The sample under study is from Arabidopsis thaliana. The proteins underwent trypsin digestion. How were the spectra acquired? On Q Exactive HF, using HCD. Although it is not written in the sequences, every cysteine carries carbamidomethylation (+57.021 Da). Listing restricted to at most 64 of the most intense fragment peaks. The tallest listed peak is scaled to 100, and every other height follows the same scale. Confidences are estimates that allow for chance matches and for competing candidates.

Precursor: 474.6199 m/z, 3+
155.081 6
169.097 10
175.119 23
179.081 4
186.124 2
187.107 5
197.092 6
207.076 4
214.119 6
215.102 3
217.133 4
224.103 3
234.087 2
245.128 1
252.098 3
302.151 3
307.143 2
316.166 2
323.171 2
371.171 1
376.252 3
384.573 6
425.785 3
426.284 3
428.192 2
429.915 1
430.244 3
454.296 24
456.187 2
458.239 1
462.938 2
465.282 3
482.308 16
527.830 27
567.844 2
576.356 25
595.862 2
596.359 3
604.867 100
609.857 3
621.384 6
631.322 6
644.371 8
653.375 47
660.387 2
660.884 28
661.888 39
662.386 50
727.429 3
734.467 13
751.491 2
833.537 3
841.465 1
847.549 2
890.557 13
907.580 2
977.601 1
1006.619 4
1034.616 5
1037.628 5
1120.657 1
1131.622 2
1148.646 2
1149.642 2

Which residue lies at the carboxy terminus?
Arginine [R].

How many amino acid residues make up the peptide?
The peptide has 13 residues.

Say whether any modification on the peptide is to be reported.
No.

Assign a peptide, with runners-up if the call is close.
1. VNGPFGVIRPPLR - 99%

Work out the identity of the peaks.
int GP 155.08 | y1 175.12 | a2 186.12 | b2-NH3 197.09 | b2 214.12 | int PF-CO 217.13 | int PF 245.13 | int GPF 302.15 | y6++ 376.25 | y10+++ 384.57 | y7++ 425.79 | int GVIR 426.28 | y8++ 454.30 | y4-NH3 465.28 | y4 482.31 | y9++ 527.83 | y10-NH3++ 567.84 | y10++ 576.36 | y11-NH3++ 596.36 | y11++ 604.87 | y5-NH3 621.38 | y12-NH3++ 653.38 | y12++ 661.89 | y12++ M+1 662.39 | y6-NH3 734.47 | y6 751.49 | y7-NH3 833.54 | y8-NH3 890.56 | y8 907.58 | y9-NH3 1037.63